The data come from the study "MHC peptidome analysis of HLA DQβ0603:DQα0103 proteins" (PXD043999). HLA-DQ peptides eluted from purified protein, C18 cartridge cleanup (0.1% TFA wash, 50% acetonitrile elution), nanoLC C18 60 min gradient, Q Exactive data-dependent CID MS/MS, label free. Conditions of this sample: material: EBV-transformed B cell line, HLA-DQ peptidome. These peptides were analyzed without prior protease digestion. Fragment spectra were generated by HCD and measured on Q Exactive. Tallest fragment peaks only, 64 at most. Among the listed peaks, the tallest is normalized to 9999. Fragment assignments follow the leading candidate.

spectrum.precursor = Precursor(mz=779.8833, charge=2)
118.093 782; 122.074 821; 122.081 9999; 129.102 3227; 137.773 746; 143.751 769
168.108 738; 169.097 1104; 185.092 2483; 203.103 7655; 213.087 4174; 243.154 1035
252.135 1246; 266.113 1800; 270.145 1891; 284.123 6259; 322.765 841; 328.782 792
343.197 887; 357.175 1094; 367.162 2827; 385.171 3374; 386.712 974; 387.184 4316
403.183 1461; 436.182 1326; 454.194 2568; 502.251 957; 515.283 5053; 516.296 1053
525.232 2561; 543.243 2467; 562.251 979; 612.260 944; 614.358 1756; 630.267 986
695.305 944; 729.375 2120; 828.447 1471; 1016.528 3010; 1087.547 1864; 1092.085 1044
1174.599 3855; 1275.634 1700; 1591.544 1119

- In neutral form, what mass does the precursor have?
  1557.752 Da, obtained as 2 × (m/z − 1.00728).

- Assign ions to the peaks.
  y2 +PS (203.103); y4 +PS (387.184); y5 +K (515.283); y6 +V (614.358); y7 +D (729.375); y8 +V (828.447); y10 +ST (1016.528); y11 +A (1087.547); y12 +S (1174.599); y13 +T (1275.634); b2 +DP (213.087); b3 +A (284.123); b4 +T (385.171); b6 +SA (543.243); b7 +S (630.267); b3-H2O (266.113); b4-H2O (367.162); b5-H2O (454.194); b6-H2O (525.232); b7-H2O (612.260); a2 (185.092); a4 (357.175); int. PA (169.097); int. PAT-H2O (252.135); int. PAT (270.145); int. DVK (343.197); int. STVD (403.183)

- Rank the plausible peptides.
  DPATSASTVDVKPSPS
How sure: confident, 99%

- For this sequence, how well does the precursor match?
  Calculated m/z 779.8834 implies an error of -0.1 ppm.

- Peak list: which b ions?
  b2, b3, b4, b6 and b7.

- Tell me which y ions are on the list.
  y2, y4, y5, y6, y7, y8, y10, y11, y12 and y13.